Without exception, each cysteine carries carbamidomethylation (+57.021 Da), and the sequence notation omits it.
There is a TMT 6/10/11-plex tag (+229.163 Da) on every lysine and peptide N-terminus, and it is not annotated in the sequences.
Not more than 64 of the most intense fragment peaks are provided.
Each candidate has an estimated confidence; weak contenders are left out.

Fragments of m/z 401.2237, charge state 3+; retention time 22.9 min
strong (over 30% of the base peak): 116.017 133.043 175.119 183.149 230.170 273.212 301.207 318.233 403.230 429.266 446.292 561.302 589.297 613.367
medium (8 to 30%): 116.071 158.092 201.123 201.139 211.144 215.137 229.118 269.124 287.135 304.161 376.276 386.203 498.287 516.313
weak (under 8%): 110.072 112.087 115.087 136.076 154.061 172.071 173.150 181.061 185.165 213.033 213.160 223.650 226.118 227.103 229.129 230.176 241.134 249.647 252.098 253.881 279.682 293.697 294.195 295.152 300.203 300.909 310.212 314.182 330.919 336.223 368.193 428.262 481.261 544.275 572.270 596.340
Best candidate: AQCPIVER [99%]
Monoisotopic mass: 1200.6488 Da
Precursor mass error: +0.4 ppm
Bond coverage: 7 of 7
Species: Homo sapiens
Observed mass: 1200.649 Da
Order not shown by the fragments: none
Annotation: 175.119 (y(1)); 304.161 (y(2)); 403.230 (y(3)); 516.313 (y(4)); 613.367 (y(5)); 301.207 (b(1)); 429.266 (b(2)); 589.297 (b(3)); 158.092 (y(1)-NH3); 287.135 (y(2)-NH3); 386.203 (y(3)-NH3); 596.340 (y(5)-NH3); 572.270 (b(3)-NH3); 273.212 (a(1)); 561.302 (a(3)); 183.149 (internal PI-CO); 185.165 (internal IV-CO); 201.123 (internal VE-CO); 211.144 (internal PI); 213.160 (internal IV); 229.118 (internal VE); 310.212 (internal PIV); 112.087 (imm R-NH3); 133.043 (imm C(cam)); 230.170 (whole tag)

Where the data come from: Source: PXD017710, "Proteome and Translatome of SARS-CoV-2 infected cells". Sample origin: Homo sapiens. Experimental condition: run type: fraction series; material: cells; fraction: 2. Protease used: trypsin. Fragment spectra were generated by HCD and measured on Q Exactive HF.